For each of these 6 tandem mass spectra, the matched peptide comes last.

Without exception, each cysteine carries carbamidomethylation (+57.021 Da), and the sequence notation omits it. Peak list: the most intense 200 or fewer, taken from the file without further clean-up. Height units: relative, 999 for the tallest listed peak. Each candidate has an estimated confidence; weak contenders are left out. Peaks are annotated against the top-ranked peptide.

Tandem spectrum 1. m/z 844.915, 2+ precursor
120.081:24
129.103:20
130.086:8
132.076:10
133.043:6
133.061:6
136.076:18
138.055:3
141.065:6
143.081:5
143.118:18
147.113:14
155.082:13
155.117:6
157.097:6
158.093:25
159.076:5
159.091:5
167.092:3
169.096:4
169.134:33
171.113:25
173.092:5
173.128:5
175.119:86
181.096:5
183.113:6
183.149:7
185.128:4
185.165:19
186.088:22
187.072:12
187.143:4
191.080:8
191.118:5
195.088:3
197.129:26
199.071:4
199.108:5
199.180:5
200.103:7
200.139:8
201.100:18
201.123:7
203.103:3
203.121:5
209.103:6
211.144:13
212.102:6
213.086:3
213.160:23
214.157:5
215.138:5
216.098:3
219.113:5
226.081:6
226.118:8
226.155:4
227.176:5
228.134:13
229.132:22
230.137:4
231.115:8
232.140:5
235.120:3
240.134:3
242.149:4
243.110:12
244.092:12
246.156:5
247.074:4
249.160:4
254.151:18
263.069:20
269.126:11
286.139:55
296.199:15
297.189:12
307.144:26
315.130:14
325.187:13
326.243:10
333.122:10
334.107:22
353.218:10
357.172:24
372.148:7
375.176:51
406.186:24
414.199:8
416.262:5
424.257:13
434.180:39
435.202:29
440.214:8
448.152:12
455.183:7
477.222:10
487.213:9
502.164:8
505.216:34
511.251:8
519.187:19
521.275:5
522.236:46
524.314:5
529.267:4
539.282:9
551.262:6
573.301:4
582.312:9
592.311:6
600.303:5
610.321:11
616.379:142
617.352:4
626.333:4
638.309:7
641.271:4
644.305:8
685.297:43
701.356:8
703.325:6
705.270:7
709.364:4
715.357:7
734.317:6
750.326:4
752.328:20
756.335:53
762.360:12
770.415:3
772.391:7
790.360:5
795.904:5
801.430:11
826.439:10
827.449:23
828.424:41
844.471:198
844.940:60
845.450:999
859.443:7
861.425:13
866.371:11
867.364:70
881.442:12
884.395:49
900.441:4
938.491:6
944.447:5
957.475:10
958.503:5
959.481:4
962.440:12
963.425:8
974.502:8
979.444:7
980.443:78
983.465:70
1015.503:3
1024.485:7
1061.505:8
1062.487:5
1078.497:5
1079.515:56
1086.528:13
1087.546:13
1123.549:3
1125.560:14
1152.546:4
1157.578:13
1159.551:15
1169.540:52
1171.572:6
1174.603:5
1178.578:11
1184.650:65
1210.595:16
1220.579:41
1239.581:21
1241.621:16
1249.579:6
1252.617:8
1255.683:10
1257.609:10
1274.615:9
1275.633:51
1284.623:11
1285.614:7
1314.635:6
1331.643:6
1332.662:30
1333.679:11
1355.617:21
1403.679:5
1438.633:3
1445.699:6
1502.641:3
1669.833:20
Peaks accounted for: 175.119 y1, 980.443 y8, 867.364 y7, 1079.515 y9, 286.139 b3, 1275.633 y11, 375.176 y2-H2O, 1332.662 y12, 171.113 b2, 158.093 y1-NH3, 752.328 y6, 143.118 a2, 254.151 internal GPV, 296.199 internal PVV, 315.130 internal ADAG, 325.187 internal AGPV, 962.440 y8-H2O, 244.092 internal DAG, 610.321 b7, 1178.578 y10, 353.218 internal GPVV, 414.199 b5, 963.425 y8-NH3, 1061.505 y9-H2O, 511.251 b6, 226.118 internal AGP, 592.311 b7-H2O, 1314.635 y12-H2O, 734.317 y6-H2O, 551.262 y4, 159.091 immonium W, 1062.487 y9-NH3, 1403.679 y13
Rank 1: VADAGPVVIDNSSAW[Dioxidation]R [85%]; something unlisted [15%]
Neutral mass: 1687.815 Da
Residues whose order the peaks leave open: V1-A2, N11-S12, S13-W15

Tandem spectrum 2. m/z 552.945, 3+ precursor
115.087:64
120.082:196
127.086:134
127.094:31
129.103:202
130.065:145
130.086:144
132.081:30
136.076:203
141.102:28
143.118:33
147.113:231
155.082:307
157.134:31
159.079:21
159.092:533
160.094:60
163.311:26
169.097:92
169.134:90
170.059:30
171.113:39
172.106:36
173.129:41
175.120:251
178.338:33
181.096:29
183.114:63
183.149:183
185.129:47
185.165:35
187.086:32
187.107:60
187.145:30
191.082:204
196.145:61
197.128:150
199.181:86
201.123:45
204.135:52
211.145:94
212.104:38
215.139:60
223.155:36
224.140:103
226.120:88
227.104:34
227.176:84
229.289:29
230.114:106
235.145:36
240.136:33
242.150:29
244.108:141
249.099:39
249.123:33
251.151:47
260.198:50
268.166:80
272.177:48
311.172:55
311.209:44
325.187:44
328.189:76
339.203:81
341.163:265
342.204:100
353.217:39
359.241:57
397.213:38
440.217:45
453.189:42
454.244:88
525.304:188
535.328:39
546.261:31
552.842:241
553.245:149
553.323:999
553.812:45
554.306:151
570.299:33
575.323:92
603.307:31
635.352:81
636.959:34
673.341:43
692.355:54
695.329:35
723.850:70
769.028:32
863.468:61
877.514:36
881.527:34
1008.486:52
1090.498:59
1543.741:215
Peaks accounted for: 159.092 immonium W, 341.163 internal PGW, 147.113 y1, 1543.741 y12, 129.103 y1-H2O, 183.149 a2, 130.086 y1-NH3, 211.145 b2, 454.244 b4, 268.166 b3, 723.850 y11^2, 160.094 immonium W M+1, 1090.498 y8, 260.198 y2, 673.341 y5, 695.329 y10^2
Rank 1: LPGWIAQW[Dioxidation]HEM[Oxidation]IK [85%]; something unlisted [15%]
Neutral mass: 1655.813 Da
Residues whose order the peaks leave open: A6-W8, H9-M11

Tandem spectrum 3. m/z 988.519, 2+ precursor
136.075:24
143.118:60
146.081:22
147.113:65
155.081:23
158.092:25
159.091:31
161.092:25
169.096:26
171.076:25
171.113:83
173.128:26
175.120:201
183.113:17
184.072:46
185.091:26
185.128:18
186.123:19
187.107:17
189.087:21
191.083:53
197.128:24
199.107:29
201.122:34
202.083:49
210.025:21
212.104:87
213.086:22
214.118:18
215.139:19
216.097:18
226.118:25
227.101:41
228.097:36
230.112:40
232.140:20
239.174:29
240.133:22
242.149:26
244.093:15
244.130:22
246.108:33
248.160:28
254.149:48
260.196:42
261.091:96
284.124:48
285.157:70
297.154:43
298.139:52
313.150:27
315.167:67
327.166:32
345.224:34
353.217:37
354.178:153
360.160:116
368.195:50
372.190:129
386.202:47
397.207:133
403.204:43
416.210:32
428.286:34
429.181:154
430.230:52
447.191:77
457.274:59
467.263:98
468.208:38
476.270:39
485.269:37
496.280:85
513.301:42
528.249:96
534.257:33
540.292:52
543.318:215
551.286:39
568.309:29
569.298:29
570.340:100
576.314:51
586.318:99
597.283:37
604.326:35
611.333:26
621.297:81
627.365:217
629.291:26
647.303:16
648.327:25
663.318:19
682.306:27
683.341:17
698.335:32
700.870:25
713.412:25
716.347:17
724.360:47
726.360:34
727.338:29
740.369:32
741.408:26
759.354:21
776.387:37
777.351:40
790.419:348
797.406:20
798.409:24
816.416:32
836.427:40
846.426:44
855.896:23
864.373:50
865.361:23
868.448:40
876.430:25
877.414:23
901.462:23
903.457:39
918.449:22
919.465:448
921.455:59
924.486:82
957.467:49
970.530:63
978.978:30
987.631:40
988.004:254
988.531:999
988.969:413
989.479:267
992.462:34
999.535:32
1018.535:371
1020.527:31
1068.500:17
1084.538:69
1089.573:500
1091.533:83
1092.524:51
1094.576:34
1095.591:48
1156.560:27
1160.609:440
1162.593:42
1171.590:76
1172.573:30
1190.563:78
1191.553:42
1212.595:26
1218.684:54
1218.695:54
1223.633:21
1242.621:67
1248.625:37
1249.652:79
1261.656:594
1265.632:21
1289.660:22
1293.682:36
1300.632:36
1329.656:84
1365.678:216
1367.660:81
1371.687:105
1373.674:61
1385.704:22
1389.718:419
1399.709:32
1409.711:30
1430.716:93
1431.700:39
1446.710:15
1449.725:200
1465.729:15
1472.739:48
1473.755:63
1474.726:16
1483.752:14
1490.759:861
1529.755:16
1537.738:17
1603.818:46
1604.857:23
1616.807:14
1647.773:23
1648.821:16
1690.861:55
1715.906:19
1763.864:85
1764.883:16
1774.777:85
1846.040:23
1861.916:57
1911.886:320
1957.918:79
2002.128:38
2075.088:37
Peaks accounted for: 1490.759 y14, 1261.656 y12, 1089.573 y10, 919.465 y8, 1160.609 y11, 1389.718 y13, 1018.535 y9, 790.419 y7, 627.365 y6, 175.120 y1, 354.178 b4-H2O, 372.190 b4, 570.340 y5, 586.318 b6, 467.263 b5-H2O, 212.104 internal TQ-H2O, 171.113 b2, 447.191 internal EYGP, 285.157 b3, 315.167 internal NSL, 1473.755 y14-H2O M+1, 143.118 a2, 1690.861 y16, 430.230 internal SLTQ, 202.083 internal NS, 1472.739 y14-H2O, 184.072 internal NS-H2O, 297.154 internal NSL-H2O, 230.112 internal TQ, 868.448 b9-H2O, 485.269 b5, 201.122 internal SL, 345.224 y3, 569.298 b6-NH3, 568.309 b6-H2O, 173.128 internal SL-CO, 242.149 internal AAV, 226.118 internal PQ, 158.092 y1-NH3, 197.128 internal LT-H2O, 136.075 immonium Y, 798.409 b8-NH3, 155.081 internal GP, 901.462 y8-H2O, 244.130 internal TAA, 186.123 internal VN-CO, 215.139 internal LT, 214.118 internal VN, 183.113 internal SL-H2O
Rank 1: AVNSLTQTAAVEYGPQGIR picked at isotope +1 [99%]
Neutral mass: 1975.023 Da (M+1 peak)
Residues whose order the peaks leave open: A1-V2, P15-Q16, G17-I18

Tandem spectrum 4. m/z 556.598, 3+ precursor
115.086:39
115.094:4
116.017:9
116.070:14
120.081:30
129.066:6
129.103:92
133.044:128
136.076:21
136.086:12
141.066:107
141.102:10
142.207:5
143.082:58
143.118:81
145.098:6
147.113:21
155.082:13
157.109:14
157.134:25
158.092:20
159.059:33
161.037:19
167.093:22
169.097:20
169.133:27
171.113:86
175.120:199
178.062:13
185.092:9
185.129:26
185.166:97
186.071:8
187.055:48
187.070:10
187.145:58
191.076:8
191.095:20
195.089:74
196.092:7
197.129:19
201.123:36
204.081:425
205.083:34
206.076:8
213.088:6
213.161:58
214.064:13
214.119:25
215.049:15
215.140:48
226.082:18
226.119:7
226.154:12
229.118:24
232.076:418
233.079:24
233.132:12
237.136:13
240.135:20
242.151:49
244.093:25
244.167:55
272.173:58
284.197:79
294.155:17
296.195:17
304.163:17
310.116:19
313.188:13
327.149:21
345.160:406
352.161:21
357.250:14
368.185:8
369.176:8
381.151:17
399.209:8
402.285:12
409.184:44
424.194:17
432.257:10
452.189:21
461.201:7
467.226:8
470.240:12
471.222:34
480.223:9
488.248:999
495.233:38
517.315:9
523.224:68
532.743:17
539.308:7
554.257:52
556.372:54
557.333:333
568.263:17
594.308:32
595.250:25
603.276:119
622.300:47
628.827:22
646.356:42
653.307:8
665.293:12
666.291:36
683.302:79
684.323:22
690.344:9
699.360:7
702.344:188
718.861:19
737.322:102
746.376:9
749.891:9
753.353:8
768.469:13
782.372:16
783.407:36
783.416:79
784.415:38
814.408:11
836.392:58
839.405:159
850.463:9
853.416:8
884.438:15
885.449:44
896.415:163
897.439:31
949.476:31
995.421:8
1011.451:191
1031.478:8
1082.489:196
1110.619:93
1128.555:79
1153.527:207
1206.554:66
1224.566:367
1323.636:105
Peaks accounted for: 488.248 y4, 204.081 a2, 232.076 b2, 345.160 b3, 1224.566 y12, 1153.527 y11, 175.120 y1, 1082.489 y10, 1011.451 y9, 702.344 y6, 839.405 y7, 133.044 a1, 603.276 y5, 1323.636 y13, 185.166 internal LV-CO, 171.113 internal VA, 143.118 internal VA-CO, 284.197 internal ALV, 195.089 internal GH, 1206.554 y12-H2O, 143.082 internal AA, 213.161 internal LV, 242.151 internal VAA, 409.184 internal DGHV, 115.086 internal AA-CO, 205.083 a2 M+1, 471.222 y4-NH3, 185.129 internal AL, 214.119 internal AAA, 157.134 internal AL-CO, 244.093 internal ADG, 233.079 b2 M+1, 167.093 internal GH-CO, 352.161 internal HVD, 327.149 b3-H2O, 158.092 y1-NH3, 718.861 y14^2, 310.116 internal DGH, 294.155 internal GHV, 532.743 y10-H2O^2, 304.163 y2, 568.263 y11-H2O^2, 381.151 internal ADGH, 157.109 y1-H2O, 313.188 internal VAAA, 237.136 internal HV, 214.064 b2-H2O, 470.240 y4-H2O, 185.092 internal PS, 196.092 internal GH M+1, 213.088 internal DP
Rank 1: CALVAAADGHVDPSER [99%]
Neutral mass: 1666.772 Da
Residues whose order the peaks leave open: C1-A2, D8-G9, P13-S14

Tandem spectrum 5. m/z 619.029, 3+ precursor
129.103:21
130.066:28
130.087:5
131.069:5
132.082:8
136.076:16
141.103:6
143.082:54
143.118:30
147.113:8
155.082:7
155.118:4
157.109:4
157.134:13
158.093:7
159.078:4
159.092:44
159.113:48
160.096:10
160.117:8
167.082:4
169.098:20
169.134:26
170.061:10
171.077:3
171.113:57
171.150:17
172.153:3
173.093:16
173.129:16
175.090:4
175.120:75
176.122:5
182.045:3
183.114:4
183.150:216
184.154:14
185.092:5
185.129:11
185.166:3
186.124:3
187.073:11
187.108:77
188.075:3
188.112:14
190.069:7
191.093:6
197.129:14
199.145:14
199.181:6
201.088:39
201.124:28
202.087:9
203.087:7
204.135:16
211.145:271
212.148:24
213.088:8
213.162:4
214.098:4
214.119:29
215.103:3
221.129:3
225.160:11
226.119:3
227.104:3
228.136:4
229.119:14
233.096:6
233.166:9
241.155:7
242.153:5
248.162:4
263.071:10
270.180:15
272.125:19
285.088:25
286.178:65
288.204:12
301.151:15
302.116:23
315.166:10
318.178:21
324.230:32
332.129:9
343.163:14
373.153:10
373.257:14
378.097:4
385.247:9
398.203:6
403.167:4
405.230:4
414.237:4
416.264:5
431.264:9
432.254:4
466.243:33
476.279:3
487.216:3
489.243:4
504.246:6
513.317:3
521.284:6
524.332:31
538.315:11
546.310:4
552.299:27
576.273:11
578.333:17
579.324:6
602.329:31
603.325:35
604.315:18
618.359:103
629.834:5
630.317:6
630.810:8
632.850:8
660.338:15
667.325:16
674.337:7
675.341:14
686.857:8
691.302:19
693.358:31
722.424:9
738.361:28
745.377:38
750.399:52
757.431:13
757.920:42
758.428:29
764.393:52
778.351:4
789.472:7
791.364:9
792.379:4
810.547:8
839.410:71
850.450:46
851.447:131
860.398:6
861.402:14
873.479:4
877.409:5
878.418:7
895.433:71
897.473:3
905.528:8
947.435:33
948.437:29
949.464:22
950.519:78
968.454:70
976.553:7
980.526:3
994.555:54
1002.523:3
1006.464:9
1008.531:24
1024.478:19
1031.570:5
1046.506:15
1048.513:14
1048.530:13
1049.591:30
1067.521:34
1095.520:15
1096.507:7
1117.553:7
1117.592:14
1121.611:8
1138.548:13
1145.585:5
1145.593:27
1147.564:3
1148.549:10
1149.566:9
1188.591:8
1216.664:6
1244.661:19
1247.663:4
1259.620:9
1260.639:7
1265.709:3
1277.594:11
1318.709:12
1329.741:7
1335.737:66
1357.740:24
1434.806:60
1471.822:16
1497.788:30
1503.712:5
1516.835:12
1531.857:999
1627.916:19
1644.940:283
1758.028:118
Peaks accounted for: 1531.857 y13, 1644.940 y14, 211.145 b2, 183.150 a2, 1758.028 y15, 175.120 y1, 1335.737 y11, 1434.806 y12, 171.113 internal VA, 994.555 y8, 757.920 y13-NH3^2, 324.230 b3, 524.332 y4, 143.118 internal VA-CO, 758.428 y13-NH3^2 M+1, 169.134 internal PV-CO, 212.148 b2 M+1, 1627.916 y14-NH3, 184.154 a2 M+1, 197.129 internal PV, 757.431 y13-H2O^2, 288.204 y2, 1318.709 y11-NH3, 538.315 internal PVANR, 632.850 y10^2, 976.553 y8-H2O, 158.093 y1-NH3, 176.122 y1 M+1, 1247.663 y10-NH3, 213.162 internal VL, 157.109 y1-H2O, 185.166 internal VL-CO
Rank 1: PLLPVANRPIMEHVLR [99%]
Neutral mass: 1854.065 Da
Residues whose order the peaks leave open: N7-R8, P9-E12, H13-V14

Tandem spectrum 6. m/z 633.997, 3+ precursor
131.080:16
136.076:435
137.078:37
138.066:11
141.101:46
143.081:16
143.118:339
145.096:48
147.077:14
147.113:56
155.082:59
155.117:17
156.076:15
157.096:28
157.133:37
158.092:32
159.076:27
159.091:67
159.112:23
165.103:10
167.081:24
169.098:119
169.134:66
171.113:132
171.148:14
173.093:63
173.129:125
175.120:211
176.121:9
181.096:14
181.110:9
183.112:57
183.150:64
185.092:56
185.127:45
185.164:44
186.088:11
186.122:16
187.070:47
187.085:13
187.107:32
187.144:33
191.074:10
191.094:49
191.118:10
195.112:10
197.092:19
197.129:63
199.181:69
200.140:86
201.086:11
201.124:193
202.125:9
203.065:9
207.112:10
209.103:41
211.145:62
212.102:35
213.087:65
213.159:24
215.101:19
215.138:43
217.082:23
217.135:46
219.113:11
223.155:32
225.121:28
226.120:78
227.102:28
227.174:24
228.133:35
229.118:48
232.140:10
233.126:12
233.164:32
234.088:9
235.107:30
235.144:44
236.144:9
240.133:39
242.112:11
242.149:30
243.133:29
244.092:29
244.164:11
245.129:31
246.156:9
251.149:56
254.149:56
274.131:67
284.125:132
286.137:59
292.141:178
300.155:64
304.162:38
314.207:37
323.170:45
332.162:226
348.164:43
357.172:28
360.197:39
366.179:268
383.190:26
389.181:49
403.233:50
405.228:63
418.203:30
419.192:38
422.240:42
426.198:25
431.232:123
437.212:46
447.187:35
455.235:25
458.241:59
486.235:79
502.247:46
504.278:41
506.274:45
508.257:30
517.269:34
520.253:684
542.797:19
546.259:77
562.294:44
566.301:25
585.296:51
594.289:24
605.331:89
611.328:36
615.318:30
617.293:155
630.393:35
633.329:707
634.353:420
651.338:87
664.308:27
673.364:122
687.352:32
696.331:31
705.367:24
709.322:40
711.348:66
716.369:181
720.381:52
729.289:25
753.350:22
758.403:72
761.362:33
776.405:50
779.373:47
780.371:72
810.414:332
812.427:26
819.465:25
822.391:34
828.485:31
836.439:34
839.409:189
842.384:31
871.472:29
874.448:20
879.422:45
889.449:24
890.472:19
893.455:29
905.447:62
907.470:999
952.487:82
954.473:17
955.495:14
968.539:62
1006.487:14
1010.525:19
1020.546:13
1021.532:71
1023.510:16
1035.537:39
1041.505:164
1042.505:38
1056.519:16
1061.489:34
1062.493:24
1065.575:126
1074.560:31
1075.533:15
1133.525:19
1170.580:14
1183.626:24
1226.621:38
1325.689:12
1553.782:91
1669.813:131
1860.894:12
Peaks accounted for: 907.470 y7, 136.076 immonium Y, 143.118 a2, 810.414 y6, 332.162 internal PAY, 716.369 b7, 617.293 b6, 284.125 internal DPA, 171.113 b2, 431.232 internal PAYV, 486.235 internal PPQY, 905.447 y15-H2O^2, 286.137 b3, 147.113 y1, 585.296 y4, 389.181 internal PQY, 879.422 b8, 323.170 internal PPQ, 422.240 y3, 137.078 immonium Y M+1, 447.187 internal DPAY, 761.362 internal PPQYFQ, 696.331 y5-NH3, 664.308 internal PQYFQ, 383.190 b4, 594.289 internal PAYVY, 1183.626 y9, 1020.546 y8
Rank 1: AVDPAYVYLPPQYFQK picked at isotope +1 [99%]
Neutral mass: 1898.969 Da (M+1 peak)
Residues whose order the peaks leave open: A1-V2, A5-Y6, P11-Q12, F14-Q15

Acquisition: The sample was sourced from Streptomyces rimosus subsp. rimosus. Enzyme: trypsin. The measurements were made on Q Exactive HF. Fragment m/z values are singly charged equivalents where a charge could be assigned, and as recorded otherwise.